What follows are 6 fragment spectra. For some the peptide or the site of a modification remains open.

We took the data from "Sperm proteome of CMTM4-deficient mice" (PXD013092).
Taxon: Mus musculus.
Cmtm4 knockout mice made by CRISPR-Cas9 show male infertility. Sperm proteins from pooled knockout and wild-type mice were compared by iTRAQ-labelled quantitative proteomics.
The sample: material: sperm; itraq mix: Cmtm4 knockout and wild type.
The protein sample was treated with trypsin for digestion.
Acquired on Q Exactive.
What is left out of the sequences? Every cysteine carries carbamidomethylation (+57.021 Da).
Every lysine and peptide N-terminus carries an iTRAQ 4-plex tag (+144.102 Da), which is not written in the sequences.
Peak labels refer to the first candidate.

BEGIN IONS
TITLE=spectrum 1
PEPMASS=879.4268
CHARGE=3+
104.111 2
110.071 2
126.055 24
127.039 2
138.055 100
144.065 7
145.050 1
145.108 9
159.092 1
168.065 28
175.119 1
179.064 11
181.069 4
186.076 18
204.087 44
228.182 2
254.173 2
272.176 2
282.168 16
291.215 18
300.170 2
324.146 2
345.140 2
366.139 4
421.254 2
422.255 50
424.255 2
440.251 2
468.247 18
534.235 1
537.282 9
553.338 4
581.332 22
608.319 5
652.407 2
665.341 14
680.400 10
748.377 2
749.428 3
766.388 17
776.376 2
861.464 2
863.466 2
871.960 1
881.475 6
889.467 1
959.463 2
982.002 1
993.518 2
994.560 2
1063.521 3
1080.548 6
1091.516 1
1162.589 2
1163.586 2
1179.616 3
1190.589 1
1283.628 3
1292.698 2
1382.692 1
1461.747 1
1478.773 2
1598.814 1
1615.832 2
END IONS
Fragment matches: nothing assigned
Potential peptides: not identified

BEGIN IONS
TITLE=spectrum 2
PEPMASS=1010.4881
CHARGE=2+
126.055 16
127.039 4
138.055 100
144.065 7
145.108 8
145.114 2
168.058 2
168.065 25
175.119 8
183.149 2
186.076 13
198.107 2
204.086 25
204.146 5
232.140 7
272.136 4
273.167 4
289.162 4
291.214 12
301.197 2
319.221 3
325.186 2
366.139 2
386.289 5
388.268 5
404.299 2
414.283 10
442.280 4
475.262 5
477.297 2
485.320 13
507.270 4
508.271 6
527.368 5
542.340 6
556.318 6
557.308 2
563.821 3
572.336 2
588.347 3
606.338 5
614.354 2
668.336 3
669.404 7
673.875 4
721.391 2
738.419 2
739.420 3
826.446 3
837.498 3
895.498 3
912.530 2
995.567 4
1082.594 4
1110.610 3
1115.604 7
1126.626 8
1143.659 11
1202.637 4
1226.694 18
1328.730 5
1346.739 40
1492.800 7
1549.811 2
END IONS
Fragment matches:
y1 +R 175.119
y2 +N 289.162
y4 +SV 475.262
y5 +L 588.347
y8 +PLN 912.530
b1 +S 232.140
b3 +PL 442.280
b4 +N 556.318
b5 +L 669.404
y2-NH3 272.136
y8-NH3 895.498
b6-H2O 738.419
b6-NH3 739.420
b7-H2O 837.498
a1 204.146
a2 301.197
a3 414.283
oxonium HexNAc fragment 138.055
oxonium HexNAc fragment 144.065
oxonium HexNAc-2H2O 168.065
oxonium HexNAc-H2O 186.076
oxonium HexNAc 204.086
oxonium HexHexNAc 366.139
Y0(2+) 572.336
Y1(2+) 673.875
Y0 1143.659
Y1 1346.739
Y1+Fuc 1492.800
Y2 1549.811
internal PLN 325.186
whole tag 145.108
Potential peptides:
* SPLN(HexNAc2Hex2Fuc1)LSVNR, probability 90%
Chemical formula: C80[13C]3H142N17[15N]O39
Source protein: Serine protease 52 (Prss52, Q9D9M0)
Residues whose order the peaks leave open: P2-L3, S6-V7

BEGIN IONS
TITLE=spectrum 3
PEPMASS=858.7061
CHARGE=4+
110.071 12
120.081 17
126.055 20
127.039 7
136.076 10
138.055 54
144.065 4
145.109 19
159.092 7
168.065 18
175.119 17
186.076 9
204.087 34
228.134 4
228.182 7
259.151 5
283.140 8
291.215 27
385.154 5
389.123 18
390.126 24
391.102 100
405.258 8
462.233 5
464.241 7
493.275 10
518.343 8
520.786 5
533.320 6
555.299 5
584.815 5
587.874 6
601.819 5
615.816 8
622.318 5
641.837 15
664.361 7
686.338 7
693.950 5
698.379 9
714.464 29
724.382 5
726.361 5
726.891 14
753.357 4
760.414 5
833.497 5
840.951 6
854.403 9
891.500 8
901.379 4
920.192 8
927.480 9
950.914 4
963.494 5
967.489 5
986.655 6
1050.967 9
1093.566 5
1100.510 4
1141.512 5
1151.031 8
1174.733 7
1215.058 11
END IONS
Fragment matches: nothing assigned
Potential peptides: no peptide assigned

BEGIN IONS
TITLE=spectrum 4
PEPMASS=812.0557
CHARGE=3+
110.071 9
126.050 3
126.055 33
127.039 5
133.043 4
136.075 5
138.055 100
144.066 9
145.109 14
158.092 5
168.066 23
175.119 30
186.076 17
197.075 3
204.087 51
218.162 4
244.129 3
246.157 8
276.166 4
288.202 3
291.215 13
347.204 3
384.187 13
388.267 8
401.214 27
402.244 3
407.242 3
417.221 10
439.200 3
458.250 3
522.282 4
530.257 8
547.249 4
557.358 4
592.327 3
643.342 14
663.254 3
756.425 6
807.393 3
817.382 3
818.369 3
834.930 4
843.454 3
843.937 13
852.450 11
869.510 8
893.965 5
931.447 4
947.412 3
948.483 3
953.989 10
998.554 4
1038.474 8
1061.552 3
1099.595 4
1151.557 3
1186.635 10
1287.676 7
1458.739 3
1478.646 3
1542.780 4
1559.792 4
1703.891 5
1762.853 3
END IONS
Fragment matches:
y1 +R 175.119
y3 +PE 401.214
y4 +E 530.257
y5 +I 643.342
y6 +I 756.425
y7 +L 869.510
y8 +E 998.554
y9 +T 1099.595
y10 +S 1186.635
y11 +T 1287.676
y13 +GN 1458.739
b1 +T 246.157
b3 +GN 417.221
b8 948.483
b9 +I 1061.552
y1-NH3 158.092
y3-NH3 384.187
b7-H2O 817.382
b7-NH3 818.369
b8-NH3 931.447
a1 218.162
oxonium HexNAc fragment 138.055
oxonium HexNAc fragment 144.066
oxonium HexNAc-2H2O 168.066
oxonium HexNAc-H2O 186.076
oxonium HexNAc 204.087
Y0(2+) 852.450
Y1(2+) 953.989
Y0 1703.891
whole tag 145.109
Potential peptides:
* TGN(HexNAc2Hex2)TSTELIIEPER, probability 90%
Chemical formula: C97[13C]3H168N21[15N]O47
Source protein: Leucine rich repeat containing 37 (Lrrc37, A2A9H6)
Residues whose order the peaks leave open: G2-N3, P12-E13

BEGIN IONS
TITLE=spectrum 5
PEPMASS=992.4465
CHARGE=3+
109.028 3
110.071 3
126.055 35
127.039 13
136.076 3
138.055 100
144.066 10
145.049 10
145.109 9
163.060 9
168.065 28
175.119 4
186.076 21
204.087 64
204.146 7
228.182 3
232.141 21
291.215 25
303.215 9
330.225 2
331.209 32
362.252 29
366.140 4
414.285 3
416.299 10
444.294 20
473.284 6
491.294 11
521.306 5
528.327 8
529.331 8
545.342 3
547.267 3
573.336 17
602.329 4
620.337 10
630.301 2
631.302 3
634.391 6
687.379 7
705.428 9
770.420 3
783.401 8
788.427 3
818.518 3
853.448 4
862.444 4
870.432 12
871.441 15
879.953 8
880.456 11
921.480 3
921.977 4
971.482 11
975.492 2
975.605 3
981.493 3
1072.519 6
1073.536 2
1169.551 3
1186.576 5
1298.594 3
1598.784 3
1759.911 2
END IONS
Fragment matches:
y1 +K 291.215
y2 +A 362.252
y3 +E 491.294
y4 +E 620.337
y5 +Y 783.401
y6 +S 870.432
y7 +T 971.482
y8 +T 1072.519
y9 +N 1186.576
b1 +S 232.141
b2 +V 331.209
b3 +L 444.294
b4 +E 573.336
b5 +N 687.379
b6 +T 788.427
y3-H2O 473.284
y4-H2O 602.329
y9-NH3 1169.551
y10-NH3 1298.594
b6-H2O 770.420
a1 204.146
a2 303.215
a3 416.299
a4 545.342
oxonium HexNAc fragment 138.055
oxonium HexNAc fragment 144.066
oxonium HexNAc-2H2O 168.065
oxonium HexNAc-H2O 186.076
oxonium HexNAc 204.087
oxonium HexHexNAc 366.140
Y0(2+) 879.953
Y1(2+) 981.493
imm(Y) 136.076
whole tag 145.109
Y0(2+) 13C 880.456
Potential peptides:
* SVLEN(HexNAc2Hex5)TTSYEEAK, probability 90%
Chemical formula: C116[13C]6H199N19[15N]2O63
Source protein: Acid ceramidase (Asah1, Q9WV54)
Residues whose order the peaks leave open: none

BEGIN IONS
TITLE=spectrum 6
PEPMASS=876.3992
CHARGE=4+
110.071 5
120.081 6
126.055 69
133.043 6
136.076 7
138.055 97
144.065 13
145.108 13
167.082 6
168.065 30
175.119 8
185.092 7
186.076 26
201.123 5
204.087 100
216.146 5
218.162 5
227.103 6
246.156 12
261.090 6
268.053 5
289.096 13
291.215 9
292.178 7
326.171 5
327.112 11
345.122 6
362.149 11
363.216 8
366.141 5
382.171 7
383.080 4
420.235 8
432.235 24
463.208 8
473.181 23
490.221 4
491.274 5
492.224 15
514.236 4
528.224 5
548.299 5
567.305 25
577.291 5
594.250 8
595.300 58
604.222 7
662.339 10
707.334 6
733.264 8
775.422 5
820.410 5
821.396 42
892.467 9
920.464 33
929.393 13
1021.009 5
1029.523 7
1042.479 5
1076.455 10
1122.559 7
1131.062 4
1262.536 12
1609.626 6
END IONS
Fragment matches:
y1 +R 175.119
y2 +A 246.156
y4 +GC 463.208
y5 +M 594.250
y6 +I 707.334
y7 +L 820.410
b1 +F 292.178
b2 +Q 420.235
b3 +A 491.274
b4 +G 548.299
b5 +N 662.339
b6 +L 775.422
oxonium HexNAc fragment 138.055
oxonium HexNAc fragment 144.065
oxonium HexNAc-2H2O 168.065
oxonium HexNAc-H2O 186.076
oxonium HexNAc 204.087
oxonium HexHexNAc 366.141
Y0(2+) 1029.523
Y1(2+) 1131.062
internal GCA 289.096
imm(F) 120.081
imm(C(cam)) 133.043
whole tag 145.108
Potential peptides:
* FQAGNLNTTFLIMGCAR, glycosylated (about 1445 Da of glycan, composition uncertain), probability 90%